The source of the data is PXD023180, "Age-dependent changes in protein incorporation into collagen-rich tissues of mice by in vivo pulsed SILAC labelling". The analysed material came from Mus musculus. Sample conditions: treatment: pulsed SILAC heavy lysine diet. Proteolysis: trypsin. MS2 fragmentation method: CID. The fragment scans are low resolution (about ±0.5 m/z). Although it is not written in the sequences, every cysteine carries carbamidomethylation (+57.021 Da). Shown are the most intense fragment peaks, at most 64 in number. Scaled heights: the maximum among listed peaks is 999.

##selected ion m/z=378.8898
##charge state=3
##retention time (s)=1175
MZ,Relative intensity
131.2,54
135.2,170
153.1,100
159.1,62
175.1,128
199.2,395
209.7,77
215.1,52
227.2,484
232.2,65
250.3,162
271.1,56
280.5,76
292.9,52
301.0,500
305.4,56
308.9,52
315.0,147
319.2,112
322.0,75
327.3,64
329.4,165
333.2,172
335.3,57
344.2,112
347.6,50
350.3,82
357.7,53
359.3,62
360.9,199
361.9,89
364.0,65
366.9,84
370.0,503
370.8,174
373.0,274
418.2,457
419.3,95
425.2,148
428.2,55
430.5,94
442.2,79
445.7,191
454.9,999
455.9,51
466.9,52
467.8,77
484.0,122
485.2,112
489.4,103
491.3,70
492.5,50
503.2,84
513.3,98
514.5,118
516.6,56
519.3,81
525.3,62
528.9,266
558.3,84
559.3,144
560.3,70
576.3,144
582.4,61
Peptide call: PEPTK[Label:13C(6)]SAPAPK[Label:13C(6)]
Match probability: 99%
Also possible: nothing close
Modifications: a heavy SILAC label on K5 and a heavy SILAC label on K11
Theoretical neutral mass: 1133.6483 Da
Precursor mass error: -0.7 ppm
Bond coverage: 8 of 10
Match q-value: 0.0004
Taxon: Mus musculus
Measured neutral mass: 1133.648 Da
Labelled peaks: 153.1 -> y(1) +K[Label:13C(6)] | 250.3 -> y(2) +P | 418.2 -> y(4) +PA | 489.4 -> y(5) +A | 576.3 -> y(6) +S | 454.9 -> y(9) 2+ +PTK[Label:13C(6)] | 519.3 -> y(10) 2+ +E | 227.2 -> b(2) +PE | 425.2 -> b(4) +PT | 559.3 -> b(5) +K[Label:13C(6)] | 359.3 -> b(7) 2+ +SA | 350.3 -> b(7)-H2O 2+ | 199.2 -> a(2) | 373.0 -> precursor-H2O 3+ | 419.3 -> y(4) iso1 | 560.3 -> b(5) iso1